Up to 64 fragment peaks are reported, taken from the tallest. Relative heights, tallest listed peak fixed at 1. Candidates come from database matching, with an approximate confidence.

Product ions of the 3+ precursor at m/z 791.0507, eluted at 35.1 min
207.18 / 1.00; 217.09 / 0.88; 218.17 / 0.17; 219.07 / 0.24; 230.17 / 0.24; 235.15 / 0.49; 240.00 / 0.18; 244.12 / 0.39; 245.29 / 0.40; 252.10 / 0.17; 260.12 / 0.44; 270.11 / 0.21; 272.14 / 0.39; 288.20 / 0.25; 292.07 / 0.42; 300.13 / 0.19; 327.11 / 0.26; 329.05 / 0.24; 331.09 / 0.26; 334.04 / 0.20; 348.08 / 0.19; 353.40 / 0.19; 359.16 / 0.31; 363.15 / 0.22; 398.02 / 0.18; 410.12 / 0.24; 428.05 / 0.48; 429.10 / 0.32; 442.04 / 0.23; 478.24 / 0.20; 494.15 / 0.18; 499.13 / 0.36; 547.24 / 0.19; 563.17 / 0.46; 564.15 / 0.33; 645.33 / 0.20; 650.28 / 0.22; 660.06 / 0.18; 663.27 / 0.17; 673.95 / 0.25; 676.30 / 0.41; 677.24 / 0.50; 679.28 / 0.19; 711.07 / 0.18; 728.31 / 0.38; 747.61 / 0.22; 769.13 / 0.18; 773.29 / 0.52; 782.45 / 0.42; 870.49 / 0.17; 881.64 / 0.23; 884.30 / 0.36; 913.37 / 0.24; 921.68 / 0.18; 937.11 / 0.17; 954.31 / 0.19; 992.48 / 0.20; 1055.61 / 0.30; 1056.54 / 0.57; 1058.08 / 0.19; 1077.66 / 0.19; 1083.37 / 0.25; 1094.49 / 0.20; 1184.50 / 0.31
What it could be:
#1 AYQENGHIVAMTGDGVNDAPAIK [secure]
Modifications: none
Monoisotopic mass: 2370.1274 Da
Precursor error: +1.2 ppm
Matched intensity: 38%
Bond coverage: 12 of 22
Residues the ladder does not order: A1-Y2, E4-G6, H7-I8, V9-A10, M11-D14, N17-D18, I22-K23
Labelled peaks:
207.18	a2
217.09	b2-H2O
235.15	b2
260.12	y2
331.09	y3
363.15	b3
410.12	y4-H2O
428.05	y4
499.13	y5
663.27	b6
728.31	y7
773.29	b15²⁺
870.49	b17-H2O²⁺
884.30	y9
913.37	b8
937.11	b18²⁺
1056.54	b21²⁺ or y11
1083.37	b10

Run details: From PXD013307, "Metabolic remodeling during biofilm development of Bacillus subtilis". The sample was obtained from Bacillus subtilis subsp. subtilis NCIB 3610 = ATCC 6051 = DSM 10. Digestion protease: trypsin. Ion dissociation was performed by HCD. Low-resolution MS/MS; allow 0.5 m/z on fragment masses.